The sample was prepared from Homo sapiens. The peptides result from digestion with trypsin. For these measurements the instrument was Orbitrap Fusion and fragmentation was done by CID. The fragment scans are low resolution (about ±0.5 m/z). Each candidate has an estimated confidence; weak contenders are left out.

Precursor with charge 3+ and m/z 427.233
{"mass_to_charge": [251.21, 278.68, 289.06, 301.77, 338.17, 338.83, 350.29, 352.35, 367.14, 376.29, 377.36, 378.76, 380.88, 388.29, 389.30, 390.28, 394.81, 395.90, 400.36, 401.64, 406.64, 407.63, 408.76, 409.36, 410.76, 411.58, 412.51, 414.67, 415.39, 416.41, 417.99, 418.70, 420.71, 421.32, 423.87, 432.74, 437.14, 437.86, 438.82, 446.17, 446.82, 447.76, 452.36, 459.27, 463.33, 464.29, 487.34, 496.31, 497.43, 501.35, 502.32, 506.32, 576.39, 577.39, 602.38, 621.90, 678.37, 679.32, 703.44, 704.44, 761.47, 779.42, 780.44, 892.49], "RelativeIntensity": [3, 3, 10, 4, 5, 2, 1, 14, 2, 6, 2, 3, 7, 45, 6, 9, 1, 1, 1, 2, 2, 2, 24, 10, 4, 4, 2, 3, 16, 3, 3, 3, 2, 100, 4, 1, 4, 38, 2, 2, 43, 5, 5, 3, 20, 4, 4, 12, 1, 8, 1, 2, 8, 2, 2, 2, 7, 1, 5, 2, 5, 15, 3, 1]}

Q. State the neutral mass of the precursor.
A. The m/z less the proton mass (1.00728), all multiplied by 3, is 1278.677 Da.

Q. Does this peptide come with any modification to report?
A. Yes. Modification(s): a TMT 6/10/11-plex tag on the N-terminus.

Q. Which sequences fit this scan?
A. [+229.1629]-FEGDTLVNR
Certainty: 98%

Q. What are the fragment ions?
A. y2 (289.06), y3 (388.29), y4 (501.35), y4 2+ (251.21), y5 (602.38), y5 2+ (301.77), y8 2+ (452.36), b2 (506.32), b4 (678.37), b5 (779.42), b5 2+ (390.28), b6 (892.49), b6 2+ (446.82), b7 2+ (496.31), b6-H2O 2+ (437.86), precursor-H2O 3+ (421.32), y3 isotope (389.30), y4 isotope (502.32), b4 isotope (679.32), b5 isotope (780.44)